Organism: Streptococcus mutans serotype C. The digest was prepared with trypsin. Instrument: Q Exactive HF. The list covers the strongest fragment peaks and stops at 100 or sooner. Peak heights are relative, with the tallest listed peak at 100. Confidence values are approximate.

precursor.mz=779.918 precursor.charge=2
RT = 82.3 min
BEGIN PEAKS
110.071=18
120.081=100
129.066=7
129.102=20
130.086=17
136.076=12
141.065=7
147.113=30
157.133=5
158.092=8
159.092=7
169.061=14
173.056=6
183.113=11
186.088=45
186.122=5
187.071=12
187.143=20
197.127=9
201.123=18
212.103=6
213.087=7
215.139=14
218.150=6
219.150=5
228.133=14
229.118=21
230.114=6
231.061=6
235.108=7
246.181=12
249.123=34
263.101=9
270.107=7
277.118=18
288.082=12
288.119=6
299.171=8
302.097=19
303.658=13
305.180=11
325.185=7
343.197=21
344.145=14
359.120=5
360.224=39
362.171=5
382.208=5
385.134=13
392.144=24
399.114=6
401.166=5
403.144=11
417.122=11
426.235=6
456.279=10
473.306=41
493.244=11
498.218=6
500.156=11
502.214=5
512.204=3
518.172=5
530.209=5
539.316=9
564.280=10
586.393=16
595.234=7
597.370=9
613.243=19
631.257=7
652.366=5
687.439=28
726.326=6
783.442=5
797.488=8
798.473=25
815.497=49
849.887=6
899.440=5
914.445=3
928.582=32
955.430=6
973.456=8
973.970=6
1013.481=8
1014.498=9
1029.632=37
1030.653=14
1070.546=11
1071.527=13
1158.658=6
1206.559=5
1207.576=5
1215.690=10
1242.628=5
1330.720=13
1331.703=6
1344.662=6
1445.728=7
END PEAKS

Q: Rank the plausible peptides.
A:
1. LDDGETIQTIINVK: 0.99

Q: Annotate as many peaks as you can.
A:
- 129.102: y(1)-H2O
- 130.086: y(1)-NH3
- 147.113: y(1)
- 201.123: a(2)
- 229.118: b(2)
- 246.181: y(2)
- 270.107: int GET-H2O
- 288.082: int DDG
- 288.119: int GET
- 302.097: int DGE
- 343.197: y(3)-NH3
- 344.145: b(3)
- 360.224: y(3)
- 401.166: b(4)
- 403.144: int DGET
- 417.122: int DDGE
- 456.279: y(4)-NH3
- 473.306: y(4)
- 502.214: a(5)
- 512.204: b(5)-H2O
- 530.209: b(5)
- 586.393: y(5)
- 613.243: b(6)-H2O
- 631.257: b(6)
- 687.439: y(6)
- 726.326: b(7)-H2O
- 797.488: y(7)-H2O
- 798.473: y(7)-NH3
- 815.497: y(7)
- 928.582: y(8)
- 955.430: b(9)-H2O
- 973.456: b(9)
- 1029.632: y(9)
- 1215.690: y(11)
- 1330.720: y(12)